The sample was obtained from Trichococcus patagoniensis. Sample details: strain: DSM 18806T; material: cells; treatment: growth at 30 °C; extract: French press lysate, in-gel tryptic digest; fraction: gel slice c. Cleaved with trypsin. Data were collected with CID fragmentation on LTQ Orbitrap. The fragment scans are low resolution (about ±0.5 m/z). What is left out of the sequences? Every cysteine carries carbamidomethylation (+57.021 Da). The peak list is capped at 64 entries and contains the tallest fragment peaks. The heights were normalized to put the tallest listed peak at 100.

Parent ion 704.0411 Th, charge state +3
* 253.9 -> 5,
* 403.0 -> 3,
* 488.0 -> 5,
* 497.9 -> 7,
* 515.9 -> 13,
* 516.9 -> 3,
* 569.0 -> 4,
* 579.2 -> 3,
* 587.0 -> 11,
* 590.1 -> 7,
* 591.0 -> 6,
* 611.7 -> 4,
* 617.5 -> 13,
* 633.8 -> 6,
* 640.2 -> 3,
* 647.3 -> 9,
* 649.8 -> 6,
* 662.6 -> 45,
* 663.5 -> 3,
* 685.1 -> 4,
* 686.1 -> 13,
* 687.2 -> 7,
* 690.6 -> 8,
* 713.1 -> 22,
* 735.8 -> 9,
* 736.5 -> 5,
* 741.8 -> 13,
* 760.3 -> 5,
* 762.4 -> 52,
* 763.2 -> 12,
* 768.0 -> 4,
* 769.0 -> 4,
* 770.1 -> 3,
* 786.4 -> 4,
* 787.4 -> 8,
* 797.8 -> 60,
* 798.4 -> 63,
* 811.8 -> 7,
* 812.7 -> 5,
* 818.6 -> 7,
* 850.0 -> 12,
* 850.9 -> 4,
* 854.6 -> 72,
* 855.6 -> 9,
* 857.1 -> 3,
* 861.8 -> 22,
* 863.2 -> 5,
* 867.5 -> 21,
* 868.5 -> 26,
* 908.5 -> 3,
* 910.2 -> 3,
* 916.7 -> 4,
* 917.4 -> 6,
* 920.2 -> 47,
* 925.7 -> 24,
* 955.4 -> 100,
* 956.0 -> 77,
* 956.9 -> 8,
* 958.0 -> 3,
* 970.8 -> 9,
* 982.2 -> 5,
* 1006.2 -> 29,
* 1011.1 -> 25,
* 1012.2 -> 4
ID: VTAMLAVTGLNEFAERYPK
Assignment confidence: 0.99
Molecular formula: C95H152N24O28S
Intensity explained: 50%
Bond coverage: 10 of 18
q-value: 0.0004
Organism: Trichococcus patagoniensis
Order not fixed by the main ion series: L10-E12, F13-K19
Identified fragments: 253.9 -> b3-H2O, 403.0 -> b4, 515.9 -> b5, 516.9 -> b5 isotope, 587.0 -> b6, 633.8 -> y10(2+), 662.6 -> y11(2+), 686.1 -> b7, 687.2 -> b7 isotope, 713.1 -> y12(2+), 762.4 -> y13(2+), 787.4 -> b8, 797.8 -> y14(2+), 854.6 -> y15(2+), 910.2 -> y7, 920.2 -> y16(2+), 955.4 -> y17(2+), 1006.2 -> y18(2+)